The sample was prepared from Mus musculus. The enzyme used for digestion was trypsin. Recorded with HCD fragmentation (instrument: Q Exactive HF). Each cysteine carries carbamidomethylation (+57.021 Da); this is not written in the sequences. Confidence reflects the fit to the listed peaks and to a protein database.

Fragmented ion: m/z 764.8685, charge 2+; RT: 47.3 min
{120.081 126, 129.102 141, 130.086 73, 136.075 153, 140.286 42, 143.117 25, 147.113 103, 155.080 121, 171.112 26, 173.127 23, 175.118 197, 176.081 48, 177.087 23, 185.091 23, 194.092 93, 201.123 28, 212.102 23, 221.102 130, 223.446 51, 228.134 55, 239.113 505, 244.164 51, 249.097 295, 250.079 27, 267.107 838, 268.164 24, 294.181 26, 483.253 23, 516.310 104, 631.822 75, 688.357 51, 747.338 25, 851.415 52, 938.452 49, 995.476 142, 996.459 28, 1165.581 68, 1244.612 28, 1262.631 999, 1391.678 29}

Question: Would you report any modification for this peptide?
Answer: No, none to report.

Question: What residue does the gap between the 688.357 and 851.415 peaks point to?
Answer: With a residue mass of 163.063, tyrosine (Y) matches the gap of 163.058.

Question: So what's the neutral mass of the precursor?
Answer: First m/z − 1.00728, then × 2: 1527.722 Da.

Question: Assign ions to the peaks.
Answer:
ion	m/z
y1	175.118
y4	516.310
y6	688.357
y7	851.415
y8	938.452
y9	995.476
y11	1165.581
y12	1262.631
y12^2	631.822
y13	1391.678
b2	267.107
y12-H2O	1244.612
b2-H2O	249.097
a2	239.113
internal-GL-CO	143.117
internal-PG	155.080
internal-GL	171.112
internal-GLG	228.134
internal-PGL	268.164
imm Y	136.075

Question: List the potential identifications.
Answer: HEPGLGSYGDELVR (99%)